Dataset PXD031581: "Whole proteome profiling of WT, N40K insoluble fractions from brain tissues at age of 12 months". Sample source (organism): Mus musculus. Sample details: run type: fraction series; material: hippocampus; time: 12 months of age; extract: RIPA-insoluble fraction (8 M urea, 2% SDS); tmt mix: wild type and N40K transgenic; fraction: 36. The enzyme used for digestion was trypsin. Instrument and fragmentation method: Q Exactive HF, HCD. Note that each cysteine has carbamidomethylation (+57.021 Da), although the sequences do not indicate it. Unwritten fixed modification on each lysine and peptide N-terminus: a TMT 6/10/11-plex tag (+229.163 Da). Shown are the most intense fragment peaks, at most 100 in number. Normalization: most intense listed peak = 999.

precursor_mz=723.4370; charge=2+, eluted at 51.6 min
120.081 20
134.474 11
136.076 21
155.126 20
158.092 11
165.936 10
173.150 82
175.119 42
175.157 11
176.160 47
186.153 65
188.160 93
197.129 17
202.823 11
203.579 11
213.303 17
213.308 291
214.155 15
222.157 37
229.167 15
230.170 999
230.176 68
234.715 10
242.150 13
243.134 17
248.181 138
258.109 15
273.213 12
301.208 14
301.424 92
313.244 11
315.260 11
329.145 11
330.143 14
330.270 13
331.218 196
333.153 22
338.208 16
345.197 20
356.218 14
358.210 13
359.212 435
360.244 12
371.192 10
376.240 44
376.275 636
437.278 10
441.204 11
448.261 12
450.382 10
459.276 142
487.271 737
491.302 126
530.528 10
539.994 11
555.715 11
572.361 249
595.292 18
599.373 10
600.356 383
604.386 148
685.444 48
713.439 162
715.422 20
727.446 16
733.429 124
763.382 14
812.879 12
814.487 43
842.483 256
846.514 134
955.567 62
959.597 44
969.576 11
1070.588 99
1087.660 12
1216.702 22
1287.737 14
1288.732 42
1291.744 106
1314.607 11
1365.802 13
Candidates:
* EQIIELDK | 0.99
Formula: C59[13C]8H114N12[15N]2O20; Theoretical neutral mass: 1444.8543 Da; Matched intensity: 75%; Bonds covered: 7 of 7; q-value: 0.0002; Source protein: Dystonin (Dst, Q91ZU6); Position in protein: 6472-6479; Organism: Mus musculus
Annotation: 214.155 -> int. QI-CO, 230.170 -> cleaved tag, 242.150 -> int. QI, 243.134 -> int. IE, 331.218 -> a1+, 338.208 -> int. IIE-H2O, 356.218 -> int. IIE, 358.210 -> y4-H2O++, 359.212 -> b1+, 376.275 -> y1+, 459.276 -> a2+, 487.271 -> b2+, 491.302 -> y2+, 572.361 -> a3+, 600.356 -> b3+, 604.386 -> y3+, 685.444 -> a4+, 713.439 -> b4+, 715.422 -> y4-H2O+, 733.429 -> y4+, 814.487 -> a5+, 842.483 -> b5+, 846.514 -> y5+, 955.567 -> b6+, 959.597 -> y6+, 1070.588 -> b7+, 1087.660 -> y7+